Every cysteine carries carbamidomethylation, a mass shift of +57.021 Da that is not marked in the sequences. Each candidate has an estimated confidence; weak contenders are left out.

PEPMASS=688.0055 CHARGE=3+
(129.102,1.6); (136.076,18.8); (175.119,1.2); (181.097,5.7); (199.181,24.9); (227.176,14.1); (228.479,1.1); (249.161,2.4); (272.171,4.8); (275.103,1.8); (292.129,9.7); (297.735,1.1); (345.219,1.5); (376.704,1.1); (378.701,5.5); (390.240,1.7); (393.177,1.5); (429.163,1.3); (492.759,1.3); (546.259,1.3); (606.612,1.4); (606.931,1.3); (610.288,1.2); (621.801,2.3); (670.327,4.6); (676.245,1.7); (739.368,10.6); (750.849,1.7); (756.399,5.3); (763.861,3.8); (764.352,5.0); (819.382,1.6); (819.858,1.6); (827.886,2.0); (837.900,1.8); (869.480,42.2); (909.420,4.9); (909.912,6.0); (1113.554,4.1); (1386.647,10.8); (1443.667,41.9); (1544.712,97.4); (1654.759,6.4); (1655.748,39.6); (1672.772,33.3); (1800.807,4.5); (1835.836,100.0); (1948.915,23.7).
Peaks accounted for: y1 +R = 175.12; y2 +P = 272.17; y6 = 756.40; y6 2+ = 378.70; y7 +L = 869.48; y8 2+ +D = 492.76; y9 +E = 1113.55; y10 2+ +E = 621.80; y12 +GS = 1386.65; y13 +G = 1443.67; y14 +T = 1544.71; y15 +Q = 1672.77; y16 +Y = 1835.84; y17 +L = 1948.92; b2 +IL = 227.18; b3 +Y = 390.24; y6-NH3 = 739.37; y14-H2O 2+ = 763.86; y14-NH3 2+ = 764.35; y15-H2O = 1654.76; y15-NH3 = 1655.75; y15-H2O 2+ = 827.89; y16-H2O 2+ = 909.42; y16-NH3 2+ = 909.91; a2 = 199.18; YQ internal = 292.13; YQT internal = 393.18; immonium Y = 136.08
Peptide matches:
  ILYQTGGSEEDLPACRPR (confident, 99%)
Formula: C87H140N26O30S
Monoisotopic mass: 2060.9949 Da
Intensity explained: 93%
Cleavages seen: 13 of 17
Precursor neutral mass: 2060.995 Da

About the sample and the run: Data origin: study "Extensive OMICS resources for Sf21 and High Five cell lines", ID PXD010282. Species listed for the study: Spodoptera frugiperda and Trichoplusia ni. Recorded for this sample: strain: High Five; material: cells; extract: tryptic peptides, high pH reversed-phase prefractionated; method: MaxQuant Andromeda peak list, HCD FTMS. The peptides come from proteins digested with trypsin. Processing: isotope clusters collapsed and converted to charge 1; other peaks left as measured.